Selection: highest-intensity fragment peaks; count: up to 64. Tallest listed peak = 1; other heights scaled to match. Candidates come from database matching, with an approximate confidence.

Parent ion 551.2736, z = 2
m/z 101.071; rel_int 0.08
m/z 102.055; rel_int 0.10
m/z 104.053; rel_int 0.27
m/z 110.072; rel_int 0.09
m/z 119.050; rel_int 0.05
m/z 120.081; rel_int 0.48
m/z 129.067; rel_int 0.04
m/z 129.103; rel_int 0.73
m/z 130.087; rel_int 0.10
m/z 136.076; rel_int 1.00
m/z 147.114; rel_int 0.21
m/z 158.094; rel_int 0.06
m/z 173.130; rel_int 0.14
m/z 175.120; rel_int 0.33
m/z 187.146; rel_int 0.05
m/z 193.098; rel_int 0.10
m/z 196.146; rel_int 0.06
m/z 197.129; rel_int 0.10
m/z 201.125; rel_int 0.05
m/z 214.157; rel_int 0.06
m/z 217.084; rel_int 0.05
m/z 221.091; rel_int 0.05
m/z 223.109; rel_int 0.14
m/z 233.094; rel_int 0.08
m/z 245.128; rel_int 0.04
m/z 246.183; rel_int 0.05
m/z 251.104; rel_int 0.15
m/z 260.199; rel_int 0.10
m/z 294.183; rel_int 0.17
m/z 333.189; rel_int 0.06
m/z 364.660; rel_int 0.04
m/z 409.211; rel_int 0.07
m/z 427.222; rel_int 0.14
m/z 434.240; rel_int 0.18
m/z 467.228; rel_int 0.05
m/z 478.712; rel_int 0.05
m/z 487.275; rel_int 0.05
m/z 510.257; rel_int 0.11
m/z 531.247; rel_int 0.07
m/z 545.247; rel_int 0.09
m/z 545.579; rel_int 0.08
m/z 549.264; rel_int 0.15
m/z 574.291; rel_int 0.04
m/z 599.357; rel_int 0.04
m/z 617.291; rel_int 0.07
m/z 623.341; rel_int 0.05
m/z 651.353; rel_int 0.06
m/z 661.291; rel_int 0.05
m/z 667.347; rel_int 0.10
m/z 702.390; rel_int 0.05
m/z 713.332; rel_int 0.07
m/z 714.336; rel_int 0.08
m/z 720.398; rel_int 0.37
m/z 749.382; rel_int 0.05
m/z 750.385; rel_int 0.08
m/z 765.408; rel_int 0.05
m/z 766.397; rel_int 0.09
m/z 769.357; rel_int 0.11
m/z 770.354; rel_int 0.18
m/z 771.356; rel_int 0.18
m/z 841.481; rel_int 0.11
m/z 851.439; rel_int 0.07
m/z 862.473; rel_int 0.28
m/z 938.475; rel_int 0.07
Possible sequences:
1. YSMPLTDFK, probable
Molecular formula: C51H76N10O15S
Error: +10.4 ppm
Bond coverage: 8 of 8
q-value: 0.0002
Neutral mass: 1100.533 Da
Annotated peaks: 136.076: imm(Y); 129.103: y(1)-18; 120.081: imm(F); 720.398: y(6); 104.053: imm(M); 147.114: y(1); 294.183: y(2); 251.104: b(2); 223.109: a(2); 427.222: int PLTD; 510.257: y(4); 130.087: y(1)-17; 233.094: b(2)-18; 409.211: y(3); 851.439: y(7); 938.475: y(8); 623.341: y(5); 702.390: y(6)-18; 217.084: int TD; 574.291: int PLTDF

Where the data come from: Species of origin: Saccharomyces cerevisiae. The sample: material: mitochondria; genotype: fmp40 deletion; method: Orbitrap Exploris 480, DDA positive mode. Enzyme used for proteolysis: trypsin. Dissociation method: HCD.